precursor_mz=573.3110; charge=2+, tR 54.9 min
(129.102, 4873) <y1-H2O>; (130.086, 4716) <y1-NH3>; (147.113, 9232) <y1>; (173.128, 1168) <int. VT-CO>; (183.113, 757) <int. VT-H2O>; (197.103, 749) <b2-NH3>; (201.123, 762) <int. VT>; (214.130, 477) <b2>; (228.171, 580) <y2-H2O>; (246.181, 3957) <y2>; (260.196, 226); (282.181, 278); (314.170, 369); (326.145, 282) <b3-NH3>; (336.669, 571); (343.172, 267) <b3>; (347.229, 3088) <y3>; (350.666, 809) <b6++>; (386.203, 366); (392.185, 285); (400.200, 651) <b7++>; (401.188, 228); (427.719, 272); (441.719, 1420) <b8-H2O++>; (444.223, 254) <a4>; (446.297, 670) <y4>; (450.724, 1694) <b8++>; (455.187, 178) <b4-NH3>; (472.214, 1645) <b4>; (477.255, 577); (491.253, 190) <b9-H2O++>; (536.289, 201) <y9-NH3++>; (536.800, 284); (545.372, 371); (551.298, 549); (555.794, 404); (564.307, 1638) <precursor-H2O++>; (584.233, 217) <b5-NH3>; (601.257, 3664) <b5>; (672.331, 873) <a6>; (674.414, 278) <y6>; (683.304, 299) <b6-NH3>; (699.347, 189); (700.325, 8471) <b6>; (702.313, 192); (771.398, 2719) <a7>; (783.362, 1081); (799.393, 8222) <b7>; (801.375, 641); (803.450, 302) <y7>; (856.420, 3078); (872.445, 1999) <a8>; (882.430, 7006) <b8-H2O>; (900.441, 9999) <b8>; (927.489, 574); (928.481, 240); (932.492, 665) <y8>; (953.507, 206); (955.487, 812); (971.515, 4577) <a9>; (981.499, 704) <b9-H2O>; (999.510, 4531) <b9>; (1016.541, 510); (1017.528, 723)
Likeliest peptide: GREEEVVTVK
Posterior probability: 99%
Alternative assignments: n/a
Formula: C48H84N14O18 | Monoisotopic mass: 1144.6088 Da | Share of listed intensity explained: 88% | Cleavages seen: 8 of 9 | Protein: Small ribosomal subunit protein bS1 (rpsA, Q8CWR9) | Position in protein: 104-113

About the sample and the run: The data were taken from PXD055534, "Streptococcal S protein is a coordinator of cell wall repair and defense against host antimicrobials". Species of origin: Streptococcus pneumoniae D39. Recorded for this sample: strain: D39; material: cell lysate; medium: C+Y medium; time: exponential phase (OD600 0.2); extract: GFP-Trap pull-down. Enzymatic digestion was performed using trypsin. The experiment used Orbitrap Exploris 480 as its mass spectrometer.